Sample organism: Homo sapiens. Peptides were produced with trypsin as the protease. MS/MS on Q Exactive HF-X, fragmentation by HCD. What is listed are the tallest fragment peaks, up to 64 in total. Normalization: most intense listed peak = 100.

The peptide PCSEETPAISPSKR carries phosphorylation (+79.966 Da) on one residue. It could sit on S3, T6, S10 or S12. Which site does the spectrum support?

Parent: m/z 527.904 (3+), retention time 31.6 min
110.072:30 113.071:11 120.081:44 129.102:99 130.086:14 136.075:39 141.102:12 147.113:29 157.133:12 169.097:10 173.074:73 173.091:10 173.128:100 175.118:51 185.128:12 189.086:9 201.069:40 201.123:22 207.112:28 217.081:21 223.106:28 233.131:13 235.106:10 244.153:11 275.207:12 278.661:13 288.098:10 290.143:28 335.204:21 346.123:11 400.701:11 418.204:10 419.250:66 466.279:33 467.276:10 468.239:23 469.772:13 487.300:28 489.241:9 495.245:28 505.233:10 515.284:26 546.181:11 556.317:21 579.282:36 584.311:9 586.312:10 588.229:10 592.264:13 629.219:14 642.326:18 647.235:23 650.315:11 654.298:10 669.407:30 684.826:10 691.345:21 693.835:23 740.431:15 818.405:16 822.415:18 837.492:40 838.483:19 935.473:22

The modified site is S10, giving PCSEETPAIS[+79.9663]PSKR. The assignment to S10 agrees with y4++ at 244.153 and y4 at 487.300, while the assignment to S12 does not. The modification must be on S10, not on T6, to fit y8++ at 468.239, b6 at 647.235 and y8 at 935.473. S10 accounts for y8++ at 468.239, b6 at 647.235 and y8 at 935.473, which S3 cannot do.

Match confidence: almost certain
Fragment matches: 175.118: y1, 487.300: y4, 244.153: y4++, 654.298: y5, 935.473: y8, 468.239: y8++, 201.069: b2, 288.098: b3, 546.181: b5, 647.235: b6, 556.317: y5-H3PO4, 278.661: y5-H3PO4++, 669.407: y6-H3PO4, 335.204: y6-H3PO4++, 740.431: y7-H3PO4, 837.492: y8-H3PO4, 419.250: y8-H3PO4++, 469.772: y9-H3PO4++, 642.326: y12-H3PO4++, 693.835: y13-H3PO4++, 629.219: b6-H2O, 173.074: a2, 495.245: prec-H3PO4+++, 141.102: int(PA-CO), 157.133: int(AI-CO), 169.097: int(PA), 185.128: int(AI), 189.086: int(SE-CO), 217.081: int(SE), 346.123: int(SEE)